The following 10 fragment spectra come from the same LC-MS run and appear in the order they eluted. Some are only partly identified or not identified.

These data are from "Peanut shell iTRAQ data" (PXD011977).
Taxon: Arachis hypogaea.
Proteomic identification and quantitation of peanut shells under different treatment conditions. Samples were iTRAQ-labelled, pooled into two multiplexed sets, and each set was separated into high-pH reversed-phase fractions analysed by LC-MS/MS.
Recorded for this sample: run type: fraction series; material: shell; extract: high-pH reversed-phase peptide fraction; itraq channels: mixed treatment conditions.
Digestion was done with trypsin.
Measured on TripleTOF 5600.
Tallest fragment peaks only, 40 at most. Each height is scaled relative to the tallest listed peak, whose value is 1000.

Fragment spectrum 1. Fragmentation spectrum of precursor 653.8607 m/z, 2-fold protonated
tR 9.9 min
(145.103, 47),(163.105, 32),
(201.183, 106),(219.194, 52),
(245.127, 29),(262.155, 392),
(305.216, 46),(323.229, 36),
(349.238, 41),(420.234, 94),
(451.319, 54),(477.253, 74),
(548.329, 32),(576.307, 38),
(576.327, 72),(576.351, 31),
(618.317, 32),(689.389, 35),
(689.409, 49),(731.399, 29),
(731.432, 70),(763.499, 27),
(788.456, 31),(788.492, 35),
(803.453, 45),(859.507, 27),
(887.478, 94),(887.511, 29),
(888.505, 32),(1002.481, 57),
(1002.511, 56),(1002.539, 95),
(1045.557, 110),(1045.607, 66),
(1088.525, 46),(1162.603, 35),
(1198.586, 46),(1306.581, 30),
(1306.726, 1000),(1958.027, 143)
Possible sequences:
  [iTRAQ8plex]-DGVIVAADSR	99%
Calculated monoisotopic mass: 1305.7195 Da; Error: -9.7 ppm; Stretches of unproven order: A7-D8, S9-R10
Fragment assignments: {"y2-NH3": 245.127, "y2": 262.155, "b1": 420.234, "b2": 477.253, "a3": 548.329, "b3": 576.327, "y6": 618.317, "b4": 689.409, "y7": 731.399, "b5": 788.492, "b6": 859.507, "y9": 887.478, "b8": 1045.557, "precursor": 1306.726}

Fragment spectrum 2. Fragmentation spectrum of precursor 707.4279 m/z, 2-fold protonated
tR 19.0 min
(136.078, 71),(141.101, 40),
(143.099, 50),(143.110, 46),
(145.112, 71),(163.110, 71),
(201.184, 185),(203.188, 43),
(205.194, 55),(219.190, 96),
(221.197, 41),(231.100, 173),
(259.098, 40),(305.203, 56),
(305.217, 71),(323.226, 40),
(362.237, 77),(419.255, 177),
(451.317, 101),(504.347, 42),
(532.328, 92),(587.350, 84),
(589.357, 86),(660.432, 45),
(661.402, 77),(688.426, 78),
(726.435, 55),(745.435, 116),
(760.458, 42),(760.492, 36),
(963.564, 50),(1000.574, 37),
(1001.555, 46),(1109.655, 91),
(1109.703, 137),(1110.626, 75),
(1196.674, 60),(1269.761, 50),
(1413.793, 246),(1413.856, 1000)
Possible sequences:
  [iTRAQ8plex]-GGLGVGAFK[iTRAQ8plex]	99%
Calculated monoisotopic mass: 1412.8601 Da; Error: -13.3 ppm; Stretches of unproven order: L3-G4, G6-F8
Fragment assignments: {"b1": 362.237, "b2": 419.255, "y1": 451.317, "a3": 504.347, "b4": 589.357, "a5": 660.432, "b5": 688.426, "y4": 726.435, "b8": 963.564, "precursor": 1413.856}

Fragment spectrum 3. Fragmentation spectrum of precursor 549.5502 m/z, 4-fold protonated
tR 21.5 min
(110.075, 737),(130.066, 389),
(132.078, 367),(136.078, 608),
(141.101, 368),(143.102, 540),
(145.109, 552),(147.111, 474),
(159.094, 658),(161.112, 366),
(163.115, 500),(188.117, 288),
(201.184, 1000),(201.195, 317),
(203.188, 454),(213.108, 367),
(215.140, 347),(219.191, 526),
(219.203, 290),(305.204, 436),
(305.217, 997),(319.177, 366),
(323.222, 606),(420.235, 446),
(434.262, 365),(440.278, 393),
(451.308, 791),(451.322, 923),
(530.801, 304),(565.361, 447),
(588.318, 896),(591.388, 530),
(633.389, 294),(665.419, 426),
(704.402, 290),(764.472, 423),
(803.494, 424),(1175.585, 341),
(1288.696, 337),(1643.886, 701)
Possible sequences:
  [iTRAQ8plex]-RLEELDDLPTEEK[iTRAQ8plex]	90%
Calculated monoisotopic mass: 2194.1943 Da; Error: -10.3 ppm; Source protein: fructose-bisphosphatase (Ahy_B03g063337, A0A444ZWW0); Protein positions: 139-151; Organism: Arachis hypogaea; Stretches of unproven order: R1-D6, P9-E12
Fragment assignments: {"y1": 451.322, "b6++": 530.801, "b7++": 588.318, "b8": 1288.696}

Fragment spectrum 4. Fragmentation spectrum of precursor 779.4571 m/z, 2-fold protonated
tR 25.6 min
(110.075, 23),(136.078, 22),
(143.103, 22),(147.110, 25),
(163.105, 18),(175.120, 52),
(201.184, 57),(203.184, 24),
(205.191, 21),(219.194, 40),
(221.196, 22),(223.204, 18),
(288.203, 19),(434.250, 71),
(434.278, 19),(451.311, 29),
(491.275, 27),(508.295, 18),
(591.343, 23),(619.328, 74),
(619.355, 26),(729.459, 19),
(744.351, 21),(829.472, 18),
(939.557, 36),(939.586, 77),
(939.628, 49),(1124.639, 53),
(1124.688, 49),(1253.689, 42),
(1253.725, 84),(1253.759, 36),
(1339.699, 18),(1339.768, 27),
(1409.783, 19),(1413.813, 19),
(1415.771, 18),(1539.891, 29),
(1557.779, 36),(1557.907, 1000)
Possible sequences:
  [iTRAQ8plex]-EGQPLGIAVTLR	99%
Calculated monoisotopic mass: 1556.9193 Da; Error: -12.6 ppm; Stretches of unproven order: P4-L5, G6-T10
Fragment assignments: {"y1": 175.120, "y2": 288.203, "b1": 434.250, "b2": 491.275, "a3": 591.343, "b3": 619.328, "y7": 729.459, "b5": 829.472, "y9": 939.586, "y11": 1124.688, "b10-NH3": 1253.689}

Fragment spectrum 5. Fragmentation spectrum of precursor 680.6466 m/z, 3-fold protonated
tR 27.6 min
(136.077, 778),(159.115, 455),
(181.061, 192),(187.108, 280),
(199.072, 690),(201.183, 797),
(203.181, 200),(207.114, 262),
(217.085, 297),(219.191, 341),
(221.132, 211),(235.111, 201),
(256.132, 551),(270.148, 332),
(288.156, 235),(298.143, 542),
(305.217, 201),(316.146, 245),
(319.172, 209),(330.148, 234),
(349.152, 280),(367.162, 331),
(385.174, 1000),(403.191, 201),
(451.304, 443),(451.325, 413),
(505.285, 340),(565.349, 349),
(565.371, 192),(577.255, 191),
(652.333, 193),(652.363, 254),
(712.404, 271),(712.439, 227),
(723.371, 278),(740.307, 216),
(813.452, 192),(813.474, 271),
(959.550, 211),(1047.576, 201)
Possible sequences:
  [iTRAQ8plex]-AEFAVEDYAYEEGSR	90%
Calculated monoisotopic mass: 2038.9427 Da; Error: -12.1 ppm; Stretches of unproven order: A1-E2, A4-A9, G13-R15
Fragment assignments: {"imm(Y)": 136.077, "y3": 319.172, "b2": 505.285, "y5": 577.255, "b3": 652.363, "y6": 740.307}

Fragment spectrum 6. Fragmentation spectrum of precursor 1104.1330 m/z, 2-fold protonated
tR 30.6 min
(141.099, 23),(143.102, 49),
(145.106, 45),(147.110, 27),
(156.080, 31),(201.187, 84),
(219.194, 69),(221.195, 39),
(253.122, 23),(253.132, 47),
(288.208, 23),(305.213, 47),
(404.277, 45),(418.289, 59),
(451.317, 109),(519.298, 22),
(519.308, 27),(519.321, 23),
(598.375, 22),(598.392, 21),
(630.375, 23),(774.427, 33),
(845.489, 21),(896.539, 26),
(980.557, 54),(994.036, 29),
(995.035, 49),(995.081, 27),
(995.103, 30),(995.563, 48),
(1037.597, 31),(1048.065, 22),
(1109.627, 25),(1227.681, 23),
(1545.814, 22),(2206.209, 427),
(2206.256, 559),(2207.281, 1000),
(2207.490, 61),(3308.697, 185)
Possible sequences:
  [iTRAQ8plex]-VDFK[iTRAQ8plex]EPVWFK[iTRAQ8plex]	90%
Calculated monoisotopic mass: 2206.2918 Da; Error: -18.3 ppm; Stretches of unproven order: F3-K4, E5-W8
Fragment assignments: {"intact tag": 305.213, "b1": 404.277, "y1": 451.317, "b2": 519.308, "y2": 598.392, "y6": 1109.627, "precursor": 2207.281}

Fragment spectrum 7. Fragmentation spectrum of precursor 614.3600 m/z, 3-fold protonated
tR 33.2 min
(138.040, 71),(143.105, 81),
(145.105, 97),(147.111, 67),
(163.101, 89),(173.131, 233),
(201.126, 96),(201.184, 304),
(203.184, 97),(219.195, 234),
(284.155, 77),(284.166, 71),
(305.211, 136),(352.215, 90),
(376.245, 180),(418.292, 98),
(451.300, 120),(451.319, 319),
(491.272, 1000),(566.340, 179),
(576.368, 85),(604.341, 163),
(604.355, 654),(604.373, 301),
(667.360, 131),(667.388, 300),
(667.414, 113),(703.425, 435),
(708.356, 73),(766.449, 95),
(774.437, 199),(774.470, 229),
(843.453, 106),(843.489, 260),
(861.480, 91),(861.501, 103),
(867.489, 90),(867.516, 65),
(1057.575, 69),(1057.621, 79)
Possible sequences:
  [iTRAQ8plex]-ADLVASLTVTDK[iTRAQ8plex]	99%
Calculated monoisotopic mass: 1840.0767 Da; Error: -10.1 ppm; Source protein: Mitochondrial outer membrane protein porin (Ahy_B10g105436, A0A444X7Z4); Protein positions: 232-243; Organism: Arachis hypogaea; Stretches of unproven order: none
Fragment assignments: {"intact tag": 305.211, "b1": 376.245, "y1": 451.319, "b2": 491.272, "y2": 566.340, "a3": 576.368, "b3": 604.355, "y3": 667.388, "b4": 703.425, "y4": 766.449, "b5": 774.470, "b6-H2O": 843.489, "b6": 861.501, "y5": 867.516, "b8-H2O": 1057.621}

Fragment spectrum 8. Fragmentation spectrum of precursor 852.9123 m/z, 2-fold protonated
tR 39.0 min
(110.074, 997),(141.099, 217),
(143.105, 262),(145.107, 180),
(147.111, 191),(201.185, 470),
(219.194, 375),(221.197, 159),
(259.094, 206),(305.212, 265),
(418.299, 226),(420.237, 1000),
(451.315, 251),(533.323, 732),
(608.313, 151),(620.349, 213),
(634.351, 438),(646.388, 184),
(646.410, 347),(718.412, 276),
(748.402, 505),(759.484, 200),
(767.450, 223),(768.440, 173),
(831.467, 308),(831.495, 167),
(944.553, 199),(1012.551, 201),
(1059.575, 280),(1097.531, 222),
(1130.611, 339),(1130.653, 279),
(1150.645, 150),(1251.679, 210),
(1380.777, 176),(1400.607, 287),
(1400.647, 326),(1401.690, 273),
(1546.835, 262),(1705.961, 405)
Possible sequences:
  [iTRAQ8plex]-SSEPSLEYWFR	60%
Fragment assignments: {"intact tag": 305.212, "b3": 608.313, "y8": 1097.531}

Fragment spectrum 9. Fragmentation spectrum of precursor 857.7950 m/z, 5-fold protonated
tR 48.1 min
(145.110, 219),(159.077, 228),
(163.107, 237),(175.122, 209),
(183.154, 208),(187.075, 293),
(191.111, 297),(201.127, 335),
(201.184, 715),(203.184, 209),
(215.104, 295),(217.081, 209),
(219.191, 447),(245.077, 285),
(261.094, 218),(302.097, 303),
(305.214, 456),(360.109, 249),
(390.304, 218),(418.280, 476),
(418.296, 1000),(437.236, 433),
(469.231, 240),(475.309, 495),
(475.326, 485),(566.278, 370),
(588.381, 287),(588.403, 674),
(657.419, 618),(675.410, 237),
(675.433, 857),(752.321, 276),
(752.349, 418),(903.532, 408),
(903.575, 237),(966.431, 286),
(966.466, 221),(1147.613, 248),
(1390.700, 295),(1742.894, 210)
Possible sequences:
  [iTRAQ8plex]-LGLSIDEDAGDVDADMPPLEEADVDAEGSK[iTRAQ8plex]MEEVD	60%
Fragment assignments: {"y2-H2O": 215.104, "internal-DAD": 302.097, "intact tag": 305.214, "a1": 390.304, "b1": 418.296, "internal-PPLE": 437.236, "internal-PLEE": 469.231, "internal-PPLEE": 566.278, "b3": 588.403, "b4-H2O": 657.419, "b4": 675.433, "b8": 1147.613, "b11": 1390.700}

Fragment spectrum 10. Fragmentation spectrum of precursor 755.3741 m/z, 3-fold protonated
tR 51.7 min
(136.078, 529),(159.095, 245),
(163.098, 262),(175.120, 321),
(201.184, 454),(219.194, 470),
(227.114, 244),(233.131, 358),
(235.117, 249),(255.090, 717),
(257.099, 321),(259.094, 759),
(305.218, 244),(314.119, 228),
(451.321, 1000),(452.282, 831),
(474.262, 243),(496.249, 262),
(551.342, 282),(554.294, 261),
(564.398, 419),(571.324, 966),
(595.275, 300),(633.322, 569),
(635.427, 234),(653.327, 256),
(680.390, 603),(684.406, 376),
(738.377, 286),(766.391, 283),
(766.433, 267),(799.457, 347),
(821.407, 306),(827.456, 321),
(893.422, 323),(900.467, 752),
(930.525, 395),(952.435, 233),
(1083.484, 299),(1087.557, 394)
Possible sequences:
  [iTRAQ8plex]-FVEFYGEGMSELPLADR	99%
Calculated monoisotopic mass: 2263.1138 Da; Error: -5.9 ppm; Source protein: Aconitate hydratase (Ahy_Scaffold1g107159, A0A444WUR2); Protein positions: 283-299; Organism: Arachis hypogaea; Stretches of unproven order: Y5-M9, S10-E11, L14-D16
Fragment assignments: {"imm(Y)": 136.078, "y1": 175.120, "b1": 452.282, "y4": 474.262, "b2": 551.342, "y5-NH3": 554.294, "y5": 571.324, "b3": 680.390, "y6": 684.406, "a4": 799.457, "b4": 827.456, "y8": 900.467}